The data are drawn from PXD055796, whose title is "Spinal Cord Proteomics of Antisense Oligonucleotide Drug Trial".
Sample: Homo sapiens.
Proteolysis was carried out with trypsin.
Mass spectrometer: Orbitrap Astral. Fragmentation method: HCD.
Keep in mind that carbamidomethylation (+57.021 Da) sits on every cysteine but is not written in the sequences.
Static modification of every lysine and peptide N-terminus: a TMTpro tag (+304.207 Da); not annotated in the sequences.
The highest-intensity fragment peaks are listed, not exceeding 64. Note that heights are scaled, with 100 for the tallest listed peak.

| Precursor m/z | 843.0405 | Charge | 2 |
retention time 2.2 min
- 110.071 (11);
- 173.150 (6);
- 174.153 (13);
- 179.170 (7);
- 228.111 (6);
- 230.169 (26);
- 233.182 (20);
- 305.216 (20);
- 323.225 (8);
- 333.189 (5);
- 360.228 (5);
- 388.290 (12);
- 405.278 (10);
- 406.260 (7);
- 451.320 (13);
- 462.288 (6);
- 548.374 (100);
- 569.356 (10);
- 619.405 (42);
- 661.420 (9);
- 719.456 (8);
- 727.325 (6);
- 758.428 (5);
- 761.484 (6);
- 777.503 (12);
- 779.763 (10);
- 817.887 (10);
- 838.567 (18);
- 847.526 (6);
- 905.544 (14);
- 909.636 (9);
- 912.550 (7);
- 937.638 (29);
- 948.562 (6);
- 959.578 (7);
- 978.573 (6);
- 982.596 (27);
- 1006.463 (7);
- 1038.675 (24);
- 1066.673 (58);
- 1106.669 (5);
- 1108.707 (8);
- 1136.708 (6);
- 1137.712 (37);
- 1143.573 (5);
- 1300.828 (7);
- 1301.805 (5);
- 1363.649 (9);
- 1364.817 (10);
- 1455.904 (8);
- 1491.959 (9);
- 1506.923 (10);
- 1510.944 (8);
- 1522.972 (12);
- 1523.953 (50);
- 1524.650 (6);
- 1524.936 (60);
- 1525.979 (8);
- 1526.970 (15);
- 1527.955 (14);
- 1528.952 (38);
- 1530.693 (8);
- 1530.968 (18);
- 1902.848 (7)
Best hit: KTN[+0.9840]LAPK
Confidence: low, 60%
Other possibilities: other (low, 40%)
Ions assigned:
intact tag: 305.216
y_1: 451.320
y_2: 548.374
b_5²⁺: 569.356
y_3: 619.405
b_2: 838.567
y_5: 847.526
y_6: 948.562
a_4: 1038.675
b_4: 1066.673
b_5: 1137.712